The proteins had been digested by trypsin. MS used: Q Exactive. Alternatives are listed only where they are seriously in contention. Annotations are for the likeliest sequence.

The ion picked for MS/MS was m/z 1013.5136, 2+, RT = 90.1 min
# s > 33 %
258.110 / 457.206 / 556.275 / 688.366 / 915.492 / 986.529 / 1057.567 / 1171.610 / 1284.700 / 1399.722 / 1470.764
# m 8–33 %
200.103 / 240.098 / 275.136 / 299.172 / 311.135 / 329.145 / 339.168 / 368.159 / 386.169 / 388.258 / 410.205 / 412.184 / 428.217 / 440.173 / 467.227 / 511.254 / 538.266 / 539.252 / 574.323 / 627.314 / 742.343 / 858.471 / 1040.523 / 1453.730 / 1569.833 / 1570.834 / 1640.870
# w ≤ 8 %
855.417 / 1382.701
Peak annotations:
ion	m/z
y3 +QIK	388.258
y5 +GE	574.323
y6 +N	688.366
y8 +GI	858.471
y9 +G	915.492
y10 +A	986.529
y11 +A	1057.567
y12 +N	1171.610
y13 +I	1284.700
y14 +D	1399.722
y15 +A	1470.764
y16 +V	1569.833
y17 +A	1640.870
b3 +GAE	258.110
b4 +Q	386.169
b5 +A	457.206
b6 +V	556.275
b7 +A	627.314
b8 +D	742.343
b9 +I	855.417
y14-17	1382.701
y15-17	1453.730
b3-18	240.098
b4-18	368.159
b6-18	538.266
b6-17	539.252
QA internal	200.103
QAV internal	299.172
AEQ-18 internal	311.135
AEQ internal	329.145
EQAV internal	428.217
y16 iso1	1570.834
Top candidate: GAEQAVADINAAGGINGEQIK
Assignment confidence: 99%
Runners-up: n/a
PTMs: none; Theoretical neutral mass: 2025.0127 Da; Intensity explained: 90%; Bonds covered: 14 of 20; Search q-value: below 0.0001